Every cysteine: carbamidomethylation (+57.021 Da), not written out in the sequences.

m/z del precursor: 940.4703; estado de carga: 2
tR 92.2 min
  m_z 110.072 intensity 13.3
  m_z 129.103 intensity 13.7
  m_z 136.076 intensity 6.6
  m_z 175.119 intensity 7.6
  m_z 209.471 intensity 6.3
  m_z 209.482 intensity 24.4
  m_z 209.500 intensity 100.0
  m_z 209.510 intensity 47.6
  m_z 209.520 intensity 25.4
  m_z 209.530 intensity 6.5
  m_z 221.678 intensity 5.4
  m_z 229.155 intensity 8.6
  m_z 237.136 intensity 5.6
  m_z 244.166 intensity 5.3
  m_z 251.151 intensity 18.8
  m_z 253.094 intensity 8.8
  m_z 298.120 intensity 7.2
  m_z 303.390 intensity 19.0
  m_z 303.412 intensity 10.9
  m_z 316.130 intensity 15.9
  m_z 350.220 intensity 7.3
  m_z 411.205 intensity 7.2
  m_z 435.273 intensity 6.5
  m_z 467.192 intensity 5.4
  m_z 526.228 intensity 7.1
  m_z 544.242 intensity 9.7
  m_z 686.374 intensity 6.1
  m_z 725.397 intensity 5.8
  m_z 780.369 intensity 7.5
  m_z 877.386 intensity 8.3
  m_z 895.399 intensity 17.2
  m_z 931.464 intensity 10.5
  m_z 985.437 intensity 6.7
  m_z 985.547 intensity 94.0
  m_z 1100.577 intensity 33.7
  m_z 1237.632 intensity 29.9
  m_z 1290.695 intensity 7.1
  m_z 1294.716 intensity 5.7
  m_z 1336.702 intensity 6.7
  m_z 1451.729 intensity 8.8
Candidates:
- EWIDVHDPATNQVVTR, 90%
PTMs: none
Theoretical neutral mass: 1878.9224 Da
Error: +1.9 ppm
Bonds covered: 7 of 15
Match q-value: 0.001
Specificity: one end was not made by the enzyme
Ions assigned:
  m_z 110.072 intensity 13.3 ion immonium H
  m_z 129.103 intensity 13.7 ion unknown
  m_z 136.076 intensity 6.6 ion unknown
  m_z 175.119 intensity 7.6 ion y1
  m_z 209.471 intensity 6.3 ion unknown
  m_z 209.482 intensity 24.4 ion unknown
  m_z 209.500 intensity 100.0 ion unknown
  m_z 209.510 intensity 47.6 ion unknown
  m_z 209.520 intensity 25.4 ion unknown
  m_z 209.530 intensity 6.5 ion unknown
  m_z 221.678 intensity 5.4 ion unknown
  m_z 229.155 intensity 8.6 ion unknown
  m_z 237.136 intensity 5.6 ion VH internal
  m_z 244.166 intensity 5.3 ion unknown
  m_z 251.151 intensity 18.8 ion unknown
  m_z 253.094 intensity 8.8 ion HD internal
  m_z 298.120 intensity 7.2 ion b2-H2O
  m_z 303.390 intensity 19.0 ion unknown
  m_z 303.412 intensity 10.9 ion unknown
  m_z 316.130 intensity 15.9 ion b2
  m_z 350.220 intensity 7.3 ion unknown
  m_z 411.205 intensity 7.2 ion b3-H2O
  m_z 435.273 intensity 6.5 ion unknown
  m_z 467.192 intensity 5.4 ion DVHD internal
  m_z 526.228 intensity 7.1 ion b4-H2O
  m_z 544.242 intensity 9.7 ion b4
  m_z 686.374 intensity 6.1 ion unknown
  m_z 725.397 intensity 5.8 ion unknown
  m_z 780.369 intensity 7.5 ion b6
  m_z 877.386 intensity 8.3 ion b7-H2O
  m_z 895.399 intensity 17.2 ion b7
  m_z 931.464 intensity 10.5 ion precursor-H2O(2+)
  m_z 985.437 intensity 6.7 ion unknown
  m_z 985.547 intensity 94.0 ion y9
  m_z 1100.577 intensity 33.7 ion y10
  m_z 1237.632 intensity 29.9 ion y11
  m_z 1290.695 intensity 7.1 ion unknown
  m_z 1294.716 intensity 5.7 ion unknown
  m_z 1336.702 intensity 6.7 ion y12
  m_z 1451.729 intensity 8.8 ion y13

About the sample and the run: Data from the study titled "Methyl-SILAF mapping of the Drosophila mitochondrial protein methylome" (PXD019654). Sample source (organism): Drosophila melanogaster. Enzymatic digestion was performed using trypsin. Spectra were acquired by HCD fragmentation.